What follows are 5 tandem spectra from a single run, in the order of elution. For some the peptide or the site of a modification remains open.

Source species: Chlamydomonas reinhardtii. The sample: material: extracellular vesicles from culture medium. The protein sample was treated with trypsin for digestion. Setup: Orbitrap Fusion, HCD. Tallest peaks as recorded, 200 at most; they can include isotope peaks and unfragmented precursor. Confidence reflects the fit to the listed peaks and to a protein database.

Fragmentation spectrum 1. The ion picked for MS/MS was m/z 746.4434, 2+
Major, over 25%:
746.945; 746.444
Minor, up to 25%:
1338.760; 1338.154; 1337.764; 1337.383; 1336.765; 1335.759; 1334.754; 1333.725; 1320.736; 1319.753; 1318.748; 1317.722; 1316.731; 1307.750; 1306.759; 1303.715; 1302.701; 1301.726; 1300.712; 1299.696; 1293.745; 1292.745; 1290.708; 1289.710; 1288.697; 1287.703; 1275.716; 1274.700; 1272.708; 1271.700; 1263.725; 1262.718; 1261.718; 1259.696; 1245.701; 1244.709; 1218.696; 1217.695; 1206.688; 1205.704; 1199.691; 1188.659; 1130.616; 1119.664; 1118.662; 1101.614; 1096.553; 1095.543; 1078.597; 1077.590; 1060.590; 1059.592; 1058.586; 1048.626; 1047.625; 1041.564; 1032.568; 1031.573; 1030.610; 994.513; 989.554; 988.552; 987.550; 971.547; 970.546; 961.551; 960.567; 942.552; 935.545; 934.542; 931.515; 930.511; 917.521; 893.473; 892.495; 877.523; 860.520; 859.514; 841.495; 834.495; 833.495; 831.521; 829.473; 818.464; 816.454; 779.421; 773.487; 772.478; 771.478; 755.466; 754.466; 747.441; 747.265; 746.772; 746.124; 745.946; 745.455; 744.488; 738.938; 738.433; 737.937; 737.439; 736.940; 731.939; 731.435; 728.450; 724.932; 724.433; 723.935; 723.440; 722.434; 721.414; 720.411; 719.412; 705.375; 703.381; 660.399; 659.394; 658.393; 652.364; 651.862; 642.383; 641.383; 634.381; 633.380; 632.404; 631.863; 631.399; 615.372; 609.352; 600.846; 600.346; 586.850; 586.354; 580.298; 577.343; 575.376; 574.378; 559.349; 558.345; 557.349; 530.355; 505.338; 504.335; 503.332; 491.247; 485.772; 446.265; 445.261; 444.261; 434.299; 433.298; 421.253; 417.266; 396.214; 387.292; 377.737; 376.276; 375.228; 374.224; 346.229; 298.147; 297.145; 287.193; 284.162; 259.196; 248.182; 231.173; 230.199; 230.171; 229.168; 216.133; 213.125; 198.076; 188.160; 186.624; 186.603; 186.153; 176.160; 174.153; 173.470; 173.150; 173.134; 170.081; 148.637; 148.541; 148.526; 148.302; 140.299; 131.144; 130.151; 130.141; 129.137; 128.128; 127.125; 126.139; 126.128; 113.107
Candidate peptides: no reliable match

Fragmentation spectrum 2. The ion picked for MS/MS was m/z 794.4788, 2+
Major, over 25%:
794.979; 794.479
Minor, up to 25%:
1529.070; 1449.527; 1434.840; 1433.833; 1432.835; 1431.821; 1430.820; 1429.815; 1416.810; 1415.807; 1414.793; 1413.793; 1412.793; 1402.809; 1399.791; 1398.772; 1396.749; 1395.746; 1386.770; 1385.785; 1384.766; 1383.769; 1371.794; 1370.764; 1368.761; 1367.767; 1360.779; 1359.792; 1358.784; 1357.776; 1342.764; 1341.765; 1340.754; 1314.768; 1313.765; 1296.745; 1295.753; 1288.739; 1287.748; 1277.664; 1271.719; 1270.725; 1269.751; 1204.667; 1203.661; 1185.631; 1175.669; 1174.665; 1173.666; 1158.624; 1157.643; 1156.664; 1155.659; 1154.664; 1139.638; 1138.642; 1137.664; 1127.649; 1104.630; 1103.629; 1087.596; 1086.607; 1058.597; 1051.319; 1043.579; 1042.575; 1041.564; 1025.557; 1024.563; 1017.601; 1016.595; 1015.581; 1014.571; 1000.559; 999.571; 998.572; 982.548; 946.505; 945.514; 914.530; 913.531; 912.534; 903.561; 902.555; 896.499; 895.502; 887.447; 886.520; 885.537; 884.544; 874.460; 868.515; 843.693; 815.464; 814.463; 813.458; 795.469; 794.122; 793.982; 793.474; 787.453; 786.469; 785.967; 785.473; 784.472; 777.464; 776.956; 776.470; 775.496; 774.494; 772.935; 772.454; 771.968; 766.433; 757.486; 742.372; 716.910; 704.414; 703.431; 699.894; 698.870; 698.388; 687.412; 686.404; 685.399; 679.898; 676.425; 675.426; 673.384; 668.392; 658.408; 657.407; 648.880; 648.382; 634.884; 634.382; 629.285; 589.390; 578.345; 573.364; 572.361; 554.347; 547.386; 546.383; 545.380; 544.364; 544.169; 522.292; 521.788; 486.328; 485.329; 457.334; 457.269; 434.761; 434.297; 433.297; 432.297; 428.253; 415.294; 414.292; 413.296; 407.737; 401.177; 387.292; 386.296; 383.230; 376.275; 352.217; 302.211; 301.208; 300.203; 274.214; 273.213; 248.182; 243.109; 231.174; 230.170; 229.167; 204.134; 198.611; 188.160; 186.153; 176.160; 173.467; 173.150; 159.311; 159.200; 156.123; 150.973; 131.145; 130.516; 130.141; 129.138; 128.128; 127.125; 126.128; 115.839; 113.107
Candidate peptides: no confident match

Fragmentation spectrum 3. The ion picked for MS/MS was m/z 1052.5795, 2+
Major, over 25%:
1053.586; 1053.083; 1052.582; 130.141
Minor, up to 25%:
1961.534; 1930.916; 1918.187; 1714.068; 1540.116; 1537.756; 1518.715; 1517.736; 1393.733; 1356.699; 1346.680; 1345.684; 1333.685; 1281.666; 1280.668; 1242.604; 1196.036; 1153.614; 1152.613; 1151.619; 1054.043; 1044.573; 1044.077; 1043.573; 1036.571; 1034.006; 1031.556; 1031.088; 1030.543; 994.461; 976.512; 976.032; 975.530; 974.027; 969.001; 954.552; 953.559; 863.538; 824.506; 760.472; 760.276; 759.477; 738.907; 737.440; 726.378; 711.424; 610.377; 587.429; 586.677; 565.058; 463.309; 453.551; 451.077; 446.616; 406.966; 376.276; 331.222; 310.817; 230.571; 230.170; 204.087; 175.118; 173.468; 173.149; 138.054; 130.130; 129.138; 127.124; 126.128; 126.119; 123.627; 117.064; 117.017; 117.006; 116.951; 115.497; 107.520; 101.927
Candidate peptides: {"(tmt)-K(tmt)GDSW(kyn)DELTFSK(tmt)": "85%"}
Modifications: a TMT 6/10/11-plex tag on the N-terminus, a TMT 6/10/11-plex tag on K1, oxidation to kynurenine on W5 and a TMT 6/10/11-plex tag on K12
Chemical formula: C86[13C]12H153N18[15N]3O29
Theoretical neutral mass: 2103.1457 Da
Bonds covered: 9 of 11
Protein: Pherophorin domain-containing protein (CHLRE_09g396100v5, A0A2K3DD77)
Explained peaks:
* 376.276 = y1
* 463.309 = y2
* 610.377 = y3
* 711.424 = y4
* 824.506 = y5
* 953.559 = y6
* 1345.684 = y9
* 1517.736 = y11
* 587.429 = b1
* 759.477 = b3
* 1036.571 = b5
* 1151.619 = b6
* 1280.668 = b7
* 1393.733 = b8
* 1043.573 = p-18^2
* 1044.077 = p-17^2
* 1052.582 = p^2
* 230.170 = whole tag
* 126.119 = reporter ion
* 126.128 = reporter ion
* 127.124 = reporter ion
* 129.138 = reporter ion
* 130.130 = reporter ion
* 130.141 = reporter ion
* 1044.573 = p-17^2+i
* 1053.083 = p^2+i
* 1053.586 = p^2+2i
* 1152.613 = b6+i
* 1153.614 = b6+2i
* 1281.666 = b7+i
* 1346.680 = y9+i

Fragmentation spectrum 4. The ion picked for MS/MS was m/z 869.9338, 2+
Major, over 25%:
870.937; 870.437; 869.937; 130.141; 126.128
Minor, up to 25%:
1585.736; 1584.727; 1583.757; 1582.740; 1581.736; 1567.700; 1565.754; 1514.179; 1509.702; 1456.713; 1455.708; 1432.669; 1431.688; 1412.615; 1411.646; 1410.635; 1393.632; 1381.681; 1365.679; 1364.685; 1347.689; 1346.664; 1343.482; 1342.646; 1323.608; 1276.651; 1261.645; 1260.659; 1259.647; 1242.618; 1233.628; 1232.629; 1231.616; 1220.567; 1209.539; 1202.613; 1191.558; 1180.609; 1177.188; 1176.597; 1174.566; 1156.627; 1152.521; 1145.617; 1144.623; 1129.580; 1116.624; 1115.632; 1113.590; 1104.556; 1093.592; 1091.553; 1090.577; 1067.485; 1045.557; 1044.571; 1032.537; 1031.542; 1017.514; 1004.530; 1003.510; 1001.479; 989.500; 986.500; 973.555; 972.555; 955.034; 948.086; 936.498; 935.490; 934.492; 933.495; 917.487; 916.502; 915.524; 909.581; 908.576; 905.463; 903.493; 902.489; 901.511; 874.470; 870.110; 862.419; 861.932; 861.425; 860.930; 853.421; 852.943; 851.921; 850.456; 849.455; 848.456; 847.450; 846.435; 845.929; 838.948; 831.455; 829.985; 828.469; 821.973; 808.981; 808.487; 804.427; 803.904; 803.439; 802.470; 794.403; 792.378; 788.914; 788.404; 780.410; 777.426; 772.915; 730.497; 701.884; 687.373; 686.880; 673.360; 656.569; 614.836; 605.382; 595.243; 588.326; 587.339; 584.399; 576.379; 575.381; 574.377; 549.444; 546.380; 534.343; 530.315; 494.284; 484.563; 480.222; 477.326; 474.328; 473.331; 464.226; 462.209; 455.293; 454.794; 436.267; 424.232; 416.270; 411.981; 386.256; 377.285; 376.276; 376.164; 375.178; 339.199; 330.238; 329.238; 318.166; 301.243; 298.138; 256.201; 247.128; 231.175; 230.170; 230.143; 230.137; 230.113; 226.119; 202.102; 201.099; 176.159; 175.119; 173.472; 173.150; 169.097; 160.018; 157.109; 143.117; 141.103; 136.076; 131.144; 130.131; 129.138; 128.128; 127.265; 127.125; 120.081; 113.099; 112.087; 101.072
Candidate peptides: {"(tmt)-VSNGPFAEIDSW(diox)R": "90%"}
Modifications: a TMT 6/10/11-plex tag on the N-terminus and dioxidation on W12
Chemical formula: C74[13C]4H116N19[15N]O25
Theoretical neutral mass: 1737.8525 Da
Bonds covered: 11 of 12
Protein: Uncharacterized protein (CHLRE_10g463370v5, A0A2K3DC16)
Explained peaks:
* 175.119 = y1
* 480.222 = y3
* 595.243 = y4
* 1152.521 = y9
* 1209.539 = y10
* 1323.608 = y11
* 1410.635 = y12
* 329.238 = b1
* 416.270 = b2
* 530.315 = b3
* 587.339 = b4
* 831.455 = b6
* 902.489 = b7
* 1031.542 = b8
* 1144.623 = b9
* 1259.647 = b10
* 1346.664 = b11
* 157.109 = y1-18
* 375.178 = y2-18
* 376.164 = y2-17
* 462.209 = y3-18
* 1191.558 = y10-18
* 1242.618 = b10-17
* 301.243 = a1
* 1116.624 = a9
* 860.930 = p-18^2
* 861.425 = p-17^2
* 869.937 = p^2
* 112.087 = Imm-R-17
* 120.081 = Imm-F
* 230.170 = whole tag
* 126.128 = reporter ion
* 127.125 = reporter ion
* 128.128 = reporter ion
* 129.138 = reporter ion
* 130.131 = reporter ion
* 130.141 = reporter ion
* 131.144 = reporter ion
* 231.175 = whole tag+i
* 861.932 = p-17^2+i
* 870.437 = p^2+i
* 870.937 = p^2+2i
* 903.493 = b7+i
* 1032.537 = b8+i
* 1145.617 = b9+i
* 1260.659 = b10+i
* 1411.646 = y12+i

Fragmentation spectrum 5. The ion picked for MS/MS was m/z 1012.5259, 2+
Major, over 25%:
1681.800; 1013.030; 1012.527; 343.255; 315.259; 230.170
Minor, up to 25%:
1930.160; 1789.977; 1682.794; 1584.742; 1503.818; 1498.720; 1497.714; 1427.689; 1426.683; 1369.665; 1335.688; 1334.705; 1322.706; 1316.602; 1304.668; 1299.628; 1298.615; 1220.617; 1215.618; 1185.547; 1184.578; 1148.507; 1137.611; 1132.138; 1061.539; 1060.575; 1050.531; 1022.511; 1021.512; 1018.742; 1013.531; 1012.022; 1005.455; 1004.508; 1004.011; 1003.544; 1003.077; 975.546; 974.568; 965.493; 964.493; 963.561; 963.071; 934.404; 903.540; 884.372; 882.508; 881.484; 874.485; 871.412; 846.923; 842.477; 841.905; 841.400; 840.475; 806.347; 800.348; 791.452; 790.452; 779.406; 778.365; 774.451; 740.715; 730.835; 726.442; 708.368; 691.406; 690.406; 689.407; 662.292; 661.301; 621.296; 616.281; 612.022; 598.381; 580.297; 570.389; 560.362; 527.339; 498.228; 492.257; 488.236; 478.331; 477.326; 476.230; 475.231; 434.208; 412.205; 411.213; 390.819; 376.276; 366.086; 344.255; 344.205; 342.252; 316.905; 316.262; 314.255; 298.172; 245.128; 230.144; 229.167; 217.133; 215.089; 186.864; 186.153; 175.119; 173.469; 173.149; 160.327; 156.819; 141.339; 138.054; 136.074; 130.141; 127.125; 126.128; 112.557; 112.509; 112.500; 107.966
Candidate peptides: {"(tmt)-IPSAGANYGPFVEW(diox)VR": "90%"}
Modifications: a TMT 6/10/11-plex tag on the N-terminus and dioxidation on W14
Chemical formula: C91[13C]4H139N22[15N]O26
Theoretical neutral mass: 2023.0366 Da
Bonds covered: 13 of 15
Protein: Flagellar associated protein (CHLRE_02g077750v5, A0A2K3E094)
Explained peaks:
* 175.119 = y1
* 492.257 = y3
* 621.296 = y4
* 964.493 = y7
* 1021.512 = y8
* 1184.578 = y9
* 1298.615 = y10
* 1369.665 = y11
* 1426.683 = y12
* 1497.714 = y13
* 1584.742 = y14
* 1681.800 = y15
* 841.400 = y15^2
* 343.255 = b1
* 527.339 = b3
* 598.381 = b4
* 726.442 = b6
* 840.475 = b7
* 1003.544 = b8
* 1060.575 = b9
* 1304.668 = b11
* 475.231 = y3-17
* 315.259 = a1
* 975.546 = a8
* 1004.011 = p-17^2
* 1012.527 = p^2
* 217.133 = int. PF-28
* 245.128 = int. PF
* 498.228 = int. PSAGAN
* 136.074 = Imm-Y
* 230.170 = whole tag
* 126.128 = reporter ion
* 127.125 = reporter ion
* 130.141 = reporter ion
* 316.262 = a1+i
* 344.255 = b1+i
* 476.230 = y3-17+i
* 841.905 = y15^2+i
* 965.493 = y7+i
* 1004.508 = p-17^2+i
* 1013.030 = p^2+i
* 1013.531 = p^2+2i
* 1022.511 = y8+i
* 1299.628 = y10+i
* 1427.689 = y12+i
* 1498.720 = y13+i
* 1682.794 = y15+i